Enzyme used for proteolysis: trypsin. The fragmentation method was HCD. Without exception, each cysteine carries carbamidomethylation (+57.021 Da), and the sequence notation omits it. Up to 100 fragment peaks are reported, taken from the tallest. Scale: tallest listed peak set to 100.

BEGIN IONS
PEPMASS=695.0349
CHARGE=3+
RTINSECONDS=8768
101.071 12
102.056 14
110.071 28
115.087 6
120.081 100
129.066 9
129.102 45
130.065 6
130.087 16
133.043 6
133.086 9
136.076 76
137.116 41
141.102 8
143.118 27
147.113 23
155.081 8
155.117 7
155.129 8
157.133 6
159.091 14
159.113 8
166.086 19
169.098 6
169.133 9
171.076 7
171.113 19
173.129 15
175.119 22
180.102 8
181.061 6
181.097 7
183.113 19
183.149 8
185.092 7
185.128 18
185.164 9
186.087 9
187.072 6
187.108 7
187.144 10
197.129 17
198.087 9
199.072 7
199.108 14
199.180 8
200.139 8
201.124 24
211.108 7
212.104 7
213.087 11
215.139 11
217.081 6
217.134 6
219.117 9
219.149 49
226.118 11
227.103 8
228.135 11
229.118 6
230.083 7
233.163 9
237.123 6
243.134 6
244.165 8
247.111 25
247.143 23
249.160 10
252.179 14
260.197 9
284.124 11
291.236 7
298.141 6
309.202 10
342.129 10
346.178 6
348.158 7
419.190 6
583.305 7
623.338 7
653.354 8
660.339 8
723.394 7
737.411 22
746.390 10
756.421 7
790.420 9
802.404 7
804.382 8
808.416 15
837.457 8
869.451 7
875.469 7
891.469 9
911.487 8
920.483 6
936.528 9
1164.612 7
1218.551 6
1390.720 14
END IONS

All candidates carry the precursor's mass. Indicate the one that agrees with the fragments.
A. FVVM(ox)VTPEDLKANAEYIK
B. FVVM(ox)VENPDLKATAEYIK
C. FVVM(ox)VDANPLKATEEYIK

A, which is FVVM(ox)VTPEDLKANAEYIK.

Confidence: 99%
Peak labels: immonium E (102.056), immonium F (120.081), y1-H2O (129.102), y1-NH3 (130.087), immonium Y (136.076), y1 (147.113), a2 (219.149), b2 (247.143), y2 (260.197), int PED (342.129), int VVM(ox) (346.178), int M(ox)VT (348.158), int PEDLK (583.305), y5 (623.338), y13(2+) (746.390), b7 (790.420), y7 (808.416), y15(2+) (869.451), y8 (936.528), y10 (1164.612), y12 (1390.720)